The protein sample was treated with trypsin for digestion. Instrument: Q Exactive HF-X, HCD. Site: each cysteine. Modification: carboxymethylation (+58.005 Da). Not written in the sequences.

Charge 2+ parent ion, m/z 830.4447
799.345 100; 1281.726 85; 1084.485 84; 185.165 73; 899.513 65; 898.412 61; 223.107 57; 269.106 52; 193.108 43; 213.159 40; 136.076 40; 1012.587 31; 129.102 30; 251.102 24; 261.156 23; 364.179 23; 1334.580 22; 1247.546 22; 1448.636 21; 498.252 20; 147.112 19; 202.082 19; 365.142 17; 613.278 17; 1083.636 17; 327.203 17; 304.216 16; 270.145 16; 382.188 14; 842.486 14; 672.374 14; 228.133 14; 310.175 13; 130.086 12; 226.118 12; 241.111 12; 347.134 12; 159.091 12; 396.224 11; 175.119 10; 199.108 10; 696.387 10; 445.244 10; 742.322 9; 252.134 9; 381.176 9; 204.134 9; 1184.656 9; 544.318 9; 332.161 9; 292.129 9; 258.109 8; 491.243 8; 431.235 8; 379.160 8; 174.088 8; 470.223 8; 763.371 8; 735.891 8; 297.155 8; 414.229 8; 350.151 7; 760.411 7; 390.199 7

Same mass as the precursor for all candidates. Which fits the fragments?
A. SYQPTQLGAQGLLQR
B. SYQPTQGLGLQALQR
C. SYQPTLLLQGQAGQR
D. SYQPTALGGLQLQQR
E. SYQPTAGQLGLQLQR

Final answer: D, SYQPTALGGLQLQQR.

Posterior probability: 99%
Marked peaks: 175.119 (y1 +R), 431.235 (y3 +QQ), 544.318 (y4 +L), 672.374 (y5 +Q), 842.486 (y7 +GL), 899.513 (y8 +G), 1012.587 (y9 +L), 1083.636 (y10 +A), 1281.726 (y12 +PT), 251.102 (b2 +SY), 379.160 (b3 +Q), 696.387 (y13-H2O++), 223.107 (a2), 228.133 (internal LGG), 252.134 (internal PTA-H2O), 270.145 (internal PTA), 136.076 (immonium Y)